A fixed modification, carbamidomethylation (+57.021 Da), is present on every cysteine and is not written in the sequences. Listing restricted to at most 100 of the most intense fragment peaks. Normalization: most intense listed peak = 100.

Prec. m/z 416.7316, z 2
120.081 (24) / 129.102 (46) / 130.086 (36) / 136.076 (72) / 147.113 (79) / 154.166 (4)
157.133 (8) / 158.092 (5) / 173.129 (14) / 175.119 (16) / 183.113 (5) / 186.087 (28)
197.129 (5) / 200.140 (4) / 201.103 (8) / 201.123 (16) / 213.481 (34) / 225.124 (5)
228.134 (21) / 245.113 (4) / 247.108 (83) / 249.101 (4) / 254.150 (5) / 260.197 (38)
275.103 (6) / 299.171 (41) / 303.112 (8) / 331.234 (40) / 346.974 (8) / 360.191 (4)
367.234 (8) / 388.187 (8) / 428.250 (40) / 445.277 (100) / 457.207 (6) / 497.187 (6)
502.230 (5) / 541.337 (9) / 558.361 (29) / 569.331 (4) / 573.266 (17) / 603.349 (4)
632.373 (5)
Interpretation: (-17.03)-QYINAIK 0.99
Chemical formula: C39H61N9O11; Calculated mass: 831.4491 Da; Intensity explained: 78%; Bond coverage: 5 of 6; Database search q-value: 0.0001; Protein: Plectin (Plec, Q9QXS1); Taxon: Mus musculus; Measured neutral mass: 831.449 Da
Identified fragments:
* 445.277 = y4
* 247.108 = a2
* 147.113 = y1
* 136.076 = imm Y
* 129.102 = y1-H2O
* 299.171 = internal INA
* 428.250 = y4-NH3
* 331.234 = y3
* 260.197 = y2
* 130.086 = y1-NH3
* 558.361 = y5
* 186.087 = internal NA
* 228.134 = internal IN
* 573.266 = b5
* 541.337 = y5-NH3
* 388.187 = b3
* 275.103 = b2
* 502.230 = b4
* 158.092 = internal NA-CO
* 200.140 = internal IN-CO
* 360.191 = a3

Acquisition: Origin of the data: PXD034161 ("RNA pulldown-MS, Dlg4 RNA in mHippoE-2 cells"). organism=Mus musculus. Proteins were proteolysed with trypsin. Analysis was carried out on Q Exactive HF.